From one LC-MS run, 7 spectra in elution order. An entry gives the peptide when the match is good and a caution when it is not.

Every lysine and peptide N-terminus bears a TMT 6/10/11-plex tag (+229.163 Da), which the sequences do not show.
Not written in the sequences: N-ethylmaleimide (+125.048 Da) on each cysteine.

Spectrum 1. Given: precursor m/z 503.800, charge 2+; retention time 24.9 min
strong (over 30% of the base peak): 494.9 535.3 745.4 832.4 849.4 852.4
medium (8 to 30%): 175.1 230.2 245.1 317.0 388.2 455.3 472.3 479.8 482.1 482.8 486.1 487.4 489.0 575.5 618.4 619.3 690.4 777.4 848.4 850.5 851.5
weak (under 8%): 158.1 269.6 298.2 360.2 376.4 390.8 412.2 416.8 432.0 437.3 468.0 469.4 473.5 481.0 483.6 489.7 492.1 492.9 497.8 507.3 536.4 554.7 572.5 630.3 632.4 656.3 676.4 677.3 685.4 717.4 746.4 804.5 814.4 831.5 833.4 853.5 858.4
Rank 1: SAFPLSR (prob. 99%)
Modifications: only the fixed ones; Elemental formula: C43[13C]4H76N11[15N]O12; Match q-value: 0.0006
Peaks accounted for:
y1: 175.1
y4: 472.3
y5: 619.3
y6: 690.4
b1: 317.0
b2: 388.2
b3: 535.3
b4: 632.4
b5: 745.4
b6: 832.4
y1-NH3: 158.1
y2-NH3: 245.1
y4-NH3: 455.3
b6-H2O: 814.4
a2: 360.2
a3: 507.3
a5: 717.4
a6: 804.5
parent-H2O(2+): 494.9
b3 isotope: 536.4
b5 isotope: 746.4
b6 isotope: 833.4

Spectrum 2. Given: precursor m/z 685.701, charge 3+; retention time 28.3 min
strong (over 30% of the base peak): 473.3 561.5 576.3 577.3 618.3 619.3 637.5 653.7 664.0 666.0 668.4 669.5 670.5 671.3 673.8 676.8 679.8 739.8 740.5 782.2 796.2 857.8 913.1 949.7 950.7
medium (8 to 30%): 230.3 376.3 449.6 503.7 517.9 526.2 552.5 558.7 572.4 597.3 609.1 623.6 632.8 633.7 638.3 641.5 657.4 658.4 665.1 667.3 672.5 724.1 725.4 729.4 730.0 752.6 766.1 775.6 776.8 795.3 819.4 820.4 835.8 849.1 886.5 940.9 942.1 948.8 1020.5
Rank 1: RGELTGPGFEGPGGEPIR (prob. 40%) or anything else (prob. 60%)
Peaks accounted for:
y7: 725.4
y8: 782.2
y11(2+): 558.7
b3: 572.4
b10(2+): 637.5
b11(2+): 666.0
b4-H2O: 667.3
y17(2+) or b15(2+): 835.8
parent-H2O(3+): 679.8

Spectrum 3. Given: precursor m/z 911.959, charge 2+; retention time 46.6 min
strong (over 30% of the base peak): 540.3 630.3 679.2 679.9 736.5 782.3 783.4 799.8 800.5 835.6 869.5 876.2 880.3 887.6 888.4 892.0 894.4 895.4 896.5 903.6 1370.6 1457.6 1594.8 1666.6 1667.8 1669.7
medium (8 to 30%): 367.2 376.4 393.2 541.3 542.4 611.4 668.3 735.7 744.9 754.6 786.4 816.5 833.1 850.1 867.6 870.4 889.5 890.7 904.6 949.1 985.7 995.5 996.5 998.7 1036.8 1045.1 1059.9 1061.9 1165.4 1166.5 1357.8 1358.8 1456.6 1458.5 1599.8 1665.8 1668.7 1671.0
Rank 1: HSGFGLCYCK (prob. 90%)
Modifications: only the fixed ones; Elemental formula: C77[13C]8H125N17[15N]2O21S2; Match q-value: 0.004
Peaks accounted for:
y1: 376.4
y4: 995.5
y6: 1165.4
y9: 1456.6
b1: 367.2

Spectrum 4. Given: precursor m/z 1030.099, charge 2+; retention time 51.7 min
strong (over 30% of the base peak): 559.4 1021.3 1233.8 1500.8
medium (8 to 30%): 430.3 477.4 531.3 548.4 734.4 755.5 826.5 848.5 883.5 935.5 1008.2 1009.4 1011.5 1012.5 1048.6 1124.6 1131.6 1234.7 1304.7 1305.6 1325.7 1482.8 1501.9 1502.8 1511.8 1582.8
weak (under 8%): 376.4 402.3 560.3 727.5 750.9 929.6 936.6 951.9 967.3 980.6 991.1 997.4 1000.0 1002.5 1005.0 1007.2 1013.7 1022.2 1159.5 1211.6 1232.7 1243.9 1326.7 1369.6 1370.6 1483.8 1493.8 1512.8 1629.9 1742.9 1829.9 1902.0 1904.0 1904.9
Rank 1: SLEPVAGQLSNSVATK (prob. 99%)
Modifications: only the fixed ones; Elemental formula: C84[13C]8H157N21[15N]2O29; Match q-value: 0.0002
Peaks accounted for:
y1: 376.4
y2: 477.4
y3: 548.4
y5: 734.4
y6: 848.5
y7: 935.5
y8: 1048.6
y10: 1233.8
y11: 1304.7
y13: 1500.8
y13(2+): 750.9
y14: 1629.9
y15: 1742.9
b2: 430.3
b3: 559.4
b5: 755.5
b6: 826.5
b7: 883.5
b8: 1011.5
b9: 1124.6
b10: 1211.6
b11: 1325.7
b13: 1511.8
b14: 1582.8
y13-H2O: 1482.8
b13-H2O: 1493.8
a2: 402.3
a5: 727.5
a3 or y3-NH3: 531.3
parent-H2O(2+): 1021.3
b3 isotope: 560.3
y7 isotope: 936.6
y10 isotope: 1234.7
y11 isotope: 1305.6
b11 isotope: 1326.7
y13 isotope: 1501.9
b13 isotope: 1512.8

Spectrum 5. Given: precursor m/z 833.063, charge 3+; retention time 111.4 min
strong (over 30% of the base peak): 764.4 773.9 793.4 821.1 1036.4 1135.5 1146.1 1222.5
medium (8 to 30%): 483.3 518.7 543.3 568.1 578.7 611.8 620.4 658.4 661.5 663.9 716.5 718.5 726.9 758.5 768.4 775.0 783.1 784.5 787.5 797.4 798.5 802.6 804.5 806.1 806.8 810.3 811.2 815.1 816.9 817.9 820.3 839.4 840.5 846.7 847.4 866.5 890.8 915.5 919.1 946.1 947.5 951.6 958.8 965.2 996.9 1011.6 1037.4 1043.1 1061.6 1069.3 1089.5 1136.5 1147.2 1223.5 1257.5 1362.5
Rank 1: STGCDFAVSPNLM[+15.9949]PMQQIST (prob. 45%) or STGCDFAVSPNLMPM[+15.9949]QQIST (prob. 45%)
Peaks accounted for for the first candidate:
y7: 804.5
y8: 951.6
y12: 1362.5
b6: 965.2
b7: 1036.4
b8: 1135.5
b9: 1222.5
b12(2+): 773.9
b13(2+): 847.4
b17(2+): 1089.5
b18(2+): 1146.1
b7 isotope: 1037.4
b8 isotope: 1136.5
b9 isotope: 1223.5

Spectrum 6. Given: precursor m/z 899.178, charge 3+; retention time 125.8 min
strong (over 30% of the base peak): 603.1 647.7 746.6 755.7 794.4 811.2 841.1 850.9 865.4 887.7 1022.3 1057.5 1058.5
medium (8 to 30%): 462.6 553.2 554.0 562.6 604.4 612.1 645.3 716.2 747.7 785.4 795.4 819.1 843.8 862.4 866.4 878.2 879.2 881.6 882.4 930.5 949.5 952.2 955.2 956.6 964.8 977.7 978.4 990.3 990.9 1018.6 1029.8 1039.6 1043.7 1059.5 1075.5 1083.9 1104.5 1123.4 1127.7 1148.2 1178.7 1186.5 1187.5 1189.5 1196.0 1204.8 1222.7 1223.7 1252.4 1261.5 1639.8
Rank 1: VPAALLEVTVADTEPTQTQTLLR (prob. 90%)
Modifications: only the fixed ones; Elemental formula: C116[13C]4H204N29[15N]O39; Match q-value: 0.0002
Peaks accounted for:
y9: 1057.5
y10: 1186.5
b6: 794.4
b8: 1022.3
b10: 1222.7
b11(2+): 647.7
b13(2+): 755.7
b20(2+): 1148.2
b21(2+): 1204.8
b22(2+): 1261.5
b13-H2O(2+): 746.6
b14-H2O(2+): 811.2
b22-H2O(2+): 1252.4
y9 isotope: 1058.5
y10 isotope: 1187.5
b10 isotope: 1223.7

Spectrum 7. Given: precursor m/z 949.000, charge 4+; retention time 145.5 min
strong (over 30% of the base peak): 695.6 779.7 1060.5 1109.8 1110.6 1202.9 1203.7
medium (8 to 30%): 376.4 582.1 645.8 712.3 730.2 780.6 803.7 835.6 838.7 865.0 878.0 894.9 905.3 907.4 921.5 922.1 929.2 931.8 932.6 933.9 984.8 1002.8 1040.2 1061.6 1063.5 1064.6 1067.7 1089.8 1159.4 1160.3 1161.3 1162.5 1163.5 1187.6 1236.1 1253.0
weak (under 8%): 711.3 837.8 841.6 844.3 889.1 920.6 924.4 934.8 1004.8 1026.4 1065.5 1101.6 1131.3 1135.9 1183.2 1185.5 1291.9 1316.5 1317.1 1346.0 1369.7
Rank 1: GLTDNFADVQVSVVDCPDLTKEPFTFPVR (prob. 90%)
Modifications: only the fixed ones; Elemental formula: C166[13C]8H268N38[15N]2O52S; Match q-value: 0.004
Peaks accounted for:
y14(2+): 1002.8
y15(2+): 1060.5
y16(2+): 1109.8
y17(2+): 1159.4
y18(2+): 1202.9
y20(3+): 878.0
b5: 730.2
b8: 1063.5
b9: 1162.5
b11(2+): 695.6
b14(2+): 837.8
b5-H2O: 712.3

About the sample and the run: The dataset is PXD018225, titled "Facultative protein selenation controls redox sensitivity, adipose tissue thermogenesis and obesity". The sample material stems from Mus musculus. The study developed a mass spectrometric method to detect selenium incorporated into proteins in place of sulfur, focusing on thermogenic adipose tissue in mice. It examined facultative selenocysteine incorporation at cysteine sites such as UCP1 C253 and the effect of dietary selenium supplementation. Tissue homogenized with TCEP and iodoacetamide or NEM alkylation, LysC/trypsin digestion, C18 SPE; nanoLC C18 180 min gradient, data-dependent MS/MS on Orbitrap (Fusion/Velos), some experiments with TMT SPS-MS3 quantitation. The peptides come from proteins digested with trypsin. Peptides were fragmented with CID and the spectra were recorded on LTQ Orbitrap Velos. MS2 resolution: low (0.5 m/z tolerance).